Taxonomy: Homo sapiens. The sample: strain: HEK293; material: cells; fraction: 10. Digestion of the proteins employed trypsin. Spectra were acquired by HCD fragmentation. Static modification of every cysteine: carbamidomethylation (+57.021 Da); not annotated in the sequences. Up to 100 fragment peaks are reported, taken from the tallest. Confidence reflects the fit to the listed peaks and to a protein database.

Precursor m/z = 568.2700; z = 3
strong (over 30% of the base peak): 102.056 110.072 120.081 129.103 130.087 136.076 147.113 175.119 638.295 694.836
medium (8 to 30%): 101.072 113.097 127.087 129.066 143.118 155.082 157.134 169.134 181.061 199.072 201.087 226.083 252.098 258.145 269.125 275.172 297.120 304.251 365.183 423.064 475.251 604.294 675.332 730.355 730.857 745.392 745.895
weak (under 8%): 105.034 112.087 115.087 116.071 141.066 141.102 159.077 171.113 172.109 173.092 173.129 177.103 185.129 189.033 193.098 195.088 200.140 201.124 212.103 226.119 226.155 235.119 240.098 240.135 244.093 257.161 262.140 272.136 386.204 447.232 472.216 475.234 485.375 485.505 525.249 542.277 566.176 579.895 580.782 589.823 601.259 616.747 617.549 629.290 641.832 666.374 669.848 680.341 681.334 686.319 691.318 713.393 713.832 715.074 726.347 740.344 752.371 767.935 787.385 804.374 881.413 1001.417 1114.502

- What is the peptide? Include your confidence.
  ENALDRAEQ(+0.98)AEAEQK (prob. 99%)

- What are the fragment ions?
  129.103 y1-H2O+
147.113 y1+
102.056 a1+
638.295 y11++
694.836 y12++
130.087 y1-NH3+
475.251 y4+
258.145 y2-NH3+
730.857 y13++ 13C
604.294 y5+
101.072 Imm-Q
226.083 b2-H2O+
275.172 y2+
675.332 y6+
730.355 y13++
297.120 b3-H2O+
881.413 b8-H2O+
804.374 y7+
244.093 b2+
629.290 y11-H2O++
386.204 y3-H2O+
752.371 b7-H2O+
472.216 int DRAE
257.161 y2-H2O+
681.334 b6-H2O+
112.087 Imm-R-NH3
686.319 y12-NH3++
580.782 y10++

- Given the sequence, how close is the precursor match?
  Error +4.5 ppm vs. calculated m/z 568.2675.

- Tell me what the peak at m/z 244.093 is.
  Peak m/z 244.093 -> b2+: the first 2 residues (EN), charge 1+.

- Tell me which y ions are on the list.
  y1, y2, y4, y5, y6, y7, y10, y11, y12 and y13.

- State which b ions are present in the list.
  b2.